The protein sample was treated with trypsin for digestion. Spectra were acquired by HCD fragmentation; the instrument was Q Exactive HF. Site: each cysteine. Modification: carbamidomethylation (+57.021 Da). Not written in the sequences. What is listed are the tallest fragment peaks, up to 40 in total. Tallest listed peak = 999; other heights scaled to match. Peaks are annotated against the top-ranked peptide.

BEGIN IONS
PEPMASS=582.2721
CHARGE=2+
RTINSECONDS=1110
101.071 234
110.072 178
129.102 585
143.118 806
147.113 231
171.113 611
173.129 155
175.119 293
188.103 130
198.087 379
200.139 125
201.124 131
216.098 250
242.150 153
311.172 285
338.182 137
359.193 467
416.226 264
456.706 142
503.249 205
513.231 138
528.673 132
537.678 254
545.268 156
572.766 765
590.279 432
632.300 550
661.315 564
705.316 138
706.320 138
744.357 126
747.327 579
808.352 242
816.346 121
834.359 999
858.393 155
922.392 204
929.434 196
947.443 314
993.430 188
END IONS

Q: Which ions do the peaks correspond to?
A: 147.113: y1, 359.193: y3, 503.249: y5, 590.279: y6, 661.315: y7, 808.352: y8, 922.392: y9, 993.430: y10, 171.113: b2, 242.150: b3, 129.102: y1-H2O, 744.357: y8-CH4SO, 858.393: y9-CH4SO, 929.434: y10-CH4SO, 338.182: b4-H2O, 143.118: a2, 198.087: internal ASG-H2O, 216.098: internal ASG

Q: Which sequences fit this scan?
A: GLANM(+15.99)ASGSPDK, 0.99

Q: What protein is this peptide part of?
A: Maestro heat-like repeat-containing protein family member 1 (Mroh1, E0CZ22), residues 1385 to 1396.

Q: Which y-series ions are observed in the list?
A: y1, y3, y5, y6, y7, y8, y9 and y10.

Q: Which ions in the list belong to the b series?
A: b2 and b3.